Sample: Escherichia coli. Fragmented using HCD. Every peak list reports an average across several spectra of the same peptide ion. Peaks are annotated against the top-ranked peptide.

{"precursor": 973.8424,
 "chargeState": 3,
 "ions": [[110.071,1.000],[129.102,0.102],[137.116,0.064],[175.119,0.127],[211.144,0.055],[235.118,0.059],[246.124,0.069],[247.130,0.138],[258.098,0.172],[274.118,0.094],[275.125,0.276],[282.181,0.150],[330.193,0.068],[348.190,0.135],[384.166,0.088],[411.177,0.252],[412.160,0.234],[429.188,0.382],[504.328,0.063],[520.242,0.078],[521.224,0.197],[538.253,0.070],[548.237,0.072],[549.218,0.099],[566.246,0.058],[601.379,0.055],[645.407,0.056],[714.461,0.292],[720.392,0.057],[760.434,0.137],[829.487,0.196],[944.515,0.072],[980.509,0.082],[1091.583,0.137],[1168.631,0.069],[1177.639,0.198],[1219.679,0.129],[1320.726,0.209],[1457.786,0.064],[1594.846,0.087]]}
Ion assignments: 110.071 H immonium, 429.188 b3, 714.461 y6, 275.125 internal-HH, 411.177 b3-H2O, 412.160 b3-NH3, 1320.726 y11, 1177.639 y20++, 829.487 y7, 282.181 internal-PLA, 247.130 internal-HH-CO, 1091.583 y9, 1219.679 y10, 175.119 y1, 549.218 b4-NH3, 274.118 b2-H2O, 1594.846 y13, 980.509 y16++, 944.515 y8, 548.237 b4-H2O, 538.253 a4, 1168.631 y20-H2O++, 1457.786 y12, 235.118 internal-HP, 566.246 b4, 720.392 y12-H2O++, 645.407 internal-PLAIHL, 601.379 y5, 211.144 internal-PL
Rank 1: QYHHPLAIHLDHHTKFDDIAQKVR
Conf.: firm, 99%
Runners-up: n/a
Calculated mass: 2918.5052 Da
Protein match: D-tagatose-1,6-bisphosphate aldolase subunit GatY (gatY, P0C8J6)